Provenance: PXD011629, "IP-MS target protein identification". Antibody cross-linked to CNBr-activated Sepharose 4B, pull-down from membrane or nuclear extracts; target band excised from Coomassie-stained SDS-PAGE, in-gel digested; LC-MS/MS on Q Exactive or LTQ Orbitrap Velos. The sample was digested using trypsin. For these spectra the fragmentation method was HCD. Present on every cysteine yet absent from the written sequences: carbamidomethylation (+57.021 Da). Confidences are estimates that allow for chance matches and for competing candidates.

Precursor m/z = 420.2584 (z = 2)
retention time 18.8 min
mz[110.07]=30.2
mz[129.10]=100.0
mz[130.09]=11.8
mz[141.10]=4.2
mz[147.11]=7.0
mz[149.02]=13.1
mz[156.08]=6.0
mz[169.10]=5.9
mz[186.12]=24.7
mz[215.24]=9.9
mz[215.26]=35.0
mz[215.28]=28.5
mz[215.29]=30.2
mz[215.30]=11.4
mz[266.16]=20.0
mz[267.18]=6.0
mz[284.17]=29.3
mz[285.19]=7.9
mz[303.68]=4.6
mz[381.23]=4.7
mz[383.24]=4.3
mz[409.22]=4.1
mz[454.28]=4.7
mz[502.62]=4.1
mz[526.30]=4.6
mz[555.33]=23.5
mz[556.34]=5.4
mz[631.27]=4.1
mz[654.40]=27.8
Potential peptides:
  GKVTAVHK: 99%
Modifications: none; Molecular formula: C37H66N12O10; Monoisotopic mass: 838.5025 Da; Error: -0.3 ppm; Matched intensity: 66%; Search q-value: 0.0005; Organism: Homo sapiens
Fragment annotation:
mz[110.07]=30.2 imm(H)
mz[129.10]=100.0 y1-18
mz[130.09]=11.8 y1-17
mz[141.10]=4.2 unknown
mz[147.11]=7.0 y1
mz[149.02]=13.1 unknown
mz[156.08]=6.0 unknown
mz[169.10]=5.9 b2-17
mz[186.12]=24.7 b2
mz[215.24]=9.9 unknown
mz[215.26]=35.0 unknown
mz[215.28]=28.5 unknown
mz[215.29]=30.2 unknown
mz[215.30]=11.4 unknown
mz[266.16]=20.0 y2-18
mz[267.18]=6.0 b3-18
mz[284.17]=29.3 y2
mz[285.19]=7.9 b3
mz[303.68]=4.6 unknown
mz[381.23]=4.7 unknown
mz[383.24]=4.3 y3
mz[409.22]=4.1 internal TAVH
mz[454.28]=4.7 y4
mz[502.62]=4.1 unknown
mz[526.30]=4.6 unknown
mz[555.33]=23.5 y5
mz[556.34]=5.4 b6
mz[631.27]=4.1 unknown
mz[654.40]=27.8 y6